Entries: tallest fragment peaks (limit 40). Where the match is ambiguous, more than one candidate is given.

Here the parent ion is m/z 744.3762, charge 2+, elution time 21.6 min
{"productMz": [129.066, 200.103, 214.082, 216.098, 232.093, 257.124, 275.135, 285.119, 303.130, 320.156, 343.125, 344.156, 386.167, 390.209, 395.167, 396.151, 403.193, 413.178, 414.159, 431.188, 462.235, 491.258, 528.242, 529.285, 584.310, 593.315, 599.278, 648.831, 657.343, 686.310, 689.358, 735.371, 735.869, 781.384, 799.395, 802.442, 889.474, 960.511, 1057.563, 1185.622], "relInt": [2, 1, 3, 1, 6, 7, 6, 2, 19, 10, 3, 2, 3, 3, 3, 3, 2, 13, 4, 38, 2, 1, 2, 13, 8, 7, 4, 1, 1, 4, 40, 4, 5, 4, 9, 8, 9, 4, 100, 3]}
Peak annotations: 129.07 = int. GA, 200.10 = int. AQ, 214.08 = b3-H2O, 216.10 = int. SQ, 232.09 = b3, 257.12 = int. GAQ, 275.14 = a4, 285.12 = b4-H2O, 303.13 = b4, 344.16 = int. SGAQ, 390.21 = y3, 403.19 = a5, 413.18 = b5-H2O, 414.16 = b5-NH3, 431.19 = b5, 491.26 = y4, 528.24 = b6, 529.29 = y10++, 584.31 = y11-H2O++, 593.32 = y11++, 599.28 = b7, 648.83 = y13-NH3++, 657.34 = y13++, 686.31 = b8, 689.36 = y6, 735.37 = parent-H2O++, 735.87 = parent-NH3++, 781.38 = b9-H2O, 799.40 = b9, 802.44 = y7, 889.47 = y8, 960.51 = y9, 1057.56 = y10, 1185.62 = y11
Sequences that fit:
#1 SSGAQPASLPTTSQR (prob. 99%)
Modifications: none
Chemical formula: C60H102N20O24
Monoisotopic mass: 1486.7376 Da
Mass error: +0.2 ppm
Intensity explained: 93%
Cleavages seen: 10 of 14

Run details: Recorded for this sample: run type: standard. MS2 fragmentation method: HCD. Source: synthetic peptides.